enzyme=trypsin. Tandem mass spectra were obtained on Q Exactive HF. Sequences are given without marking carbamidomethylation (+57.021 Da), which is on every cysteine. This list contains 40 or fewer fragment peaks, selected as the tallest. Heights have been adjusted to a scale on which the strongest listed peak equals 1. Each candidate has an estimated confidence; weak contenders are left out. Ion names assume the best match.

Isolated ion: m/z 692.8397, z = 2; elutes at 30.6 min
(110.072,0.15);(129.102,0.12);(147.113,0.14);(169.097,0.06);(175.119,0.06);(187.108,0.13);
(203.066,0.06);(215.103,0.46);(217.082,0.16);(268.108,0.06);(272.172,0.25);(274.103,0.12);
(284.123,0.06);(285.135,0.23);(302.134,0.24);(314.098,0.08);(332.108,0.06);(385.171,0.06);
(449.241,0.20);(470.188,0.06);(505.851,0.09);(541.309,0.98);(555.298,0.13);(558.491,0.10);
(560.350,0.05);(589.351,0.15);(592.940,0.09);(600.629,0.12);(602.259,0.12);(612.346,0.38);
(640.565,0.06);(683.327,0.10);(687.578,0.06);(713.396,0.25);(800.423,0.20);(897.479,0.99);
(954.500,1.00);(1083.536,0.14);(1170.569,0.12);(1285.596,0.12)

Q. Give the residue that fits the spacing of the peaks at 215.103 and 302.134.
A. Peak-to-peak difference 87.031; matches serine (S), residue mass 87.032.

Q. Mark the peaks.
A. {"169.097": "internal AP", "175.119": "y1+", "187.108": "a2+", "203.066": "internal DS", "215.103": "b2+", "217.082": "internal SE", "272.172": "y2+", "274.103": "internal SEG", "284.123": "b3-H2O+", "302.134": "b3+", "314.098": "internal DSE-H2O", "332.108": "internal DSE", "449.241": "y9++", "470.188": "b5-H2O+", "541.309": "y5+", "612.346": "y6+", "713.396": "y7+", "800.423": "y8+", "897.479": "y9+", "954.500": "y10+", "1083.536": "y11+", "1170.569": "y12+", "1285.596": "y13+"}

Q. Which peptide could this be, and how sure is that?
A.
- VDSEGPSTAPTAPR (prob. 0.99)